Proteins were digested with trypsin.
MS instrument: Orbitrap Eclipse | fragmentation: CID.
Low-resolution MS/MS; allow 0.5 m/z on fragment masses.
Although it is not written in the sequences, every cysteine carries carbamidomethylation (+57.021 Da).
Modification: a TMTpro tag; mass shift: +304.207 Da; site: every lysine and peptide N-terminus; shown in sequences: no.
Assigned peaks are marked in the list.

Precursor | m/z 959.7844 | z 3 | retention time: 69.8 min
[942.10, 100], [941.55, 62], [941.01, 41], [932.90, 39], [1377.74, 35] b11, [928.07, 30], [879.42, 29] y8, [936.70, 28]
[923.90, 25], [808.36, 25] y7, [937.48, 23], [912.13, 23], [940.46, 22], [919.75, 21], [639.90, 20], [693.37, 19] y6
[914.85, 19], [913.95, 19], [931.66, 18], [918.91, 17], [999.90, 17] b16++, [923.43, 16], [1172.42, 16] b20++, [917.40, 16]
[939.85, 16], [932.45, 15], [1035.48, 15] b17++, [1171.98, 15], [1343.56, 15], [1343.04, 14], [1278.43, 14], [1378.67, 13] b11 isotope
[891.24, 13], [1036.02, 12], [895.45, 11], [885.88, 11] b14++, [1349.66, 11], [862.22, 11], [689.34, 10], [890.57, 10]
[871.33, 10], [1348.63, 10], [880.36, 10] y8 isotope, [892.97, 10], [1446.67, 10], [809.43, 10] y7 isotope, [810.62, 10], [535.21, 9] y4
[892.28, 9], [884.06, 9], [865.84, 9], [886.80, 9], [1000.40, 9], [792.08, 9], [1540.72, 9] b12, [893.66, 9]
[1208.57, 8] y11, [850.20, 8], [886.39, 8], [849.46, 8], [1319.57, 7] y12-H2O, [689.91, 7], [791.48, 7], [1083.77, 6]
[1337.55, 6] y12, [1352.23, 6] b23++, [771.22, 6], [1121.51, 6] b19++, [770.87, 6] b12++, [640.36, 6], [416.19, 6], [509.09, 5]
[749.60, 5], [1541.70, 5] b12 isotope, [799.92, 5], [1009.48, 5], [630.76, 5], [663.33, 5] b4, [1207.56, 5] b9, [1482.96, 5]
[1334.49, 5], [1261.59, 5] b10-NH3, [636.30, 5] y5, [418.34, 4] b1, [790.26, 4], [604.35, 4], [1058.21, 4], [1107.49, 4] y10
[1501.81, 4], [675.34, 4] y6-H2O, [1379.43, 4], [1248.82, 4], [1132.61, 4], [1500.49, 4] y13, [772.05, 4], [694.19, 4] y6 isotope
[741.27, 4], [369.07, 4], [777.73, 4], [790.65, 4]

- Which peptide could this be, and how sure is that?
  * ITGSGDNEEAVYETDIADGTCTVR - 0.99

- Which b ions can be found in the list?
  b1, b4, b9, b11, b12, b14, b16, b17, b19, b20 and b23.

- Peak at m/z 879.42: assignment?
  What appears at m/z 879.42 is y8, namely the last 8 residues (ADGTCTVR), charge 1+.

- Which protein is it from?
  Sterol-binding (KY5_2839, A0A291Q8P2), residues 83 to 106.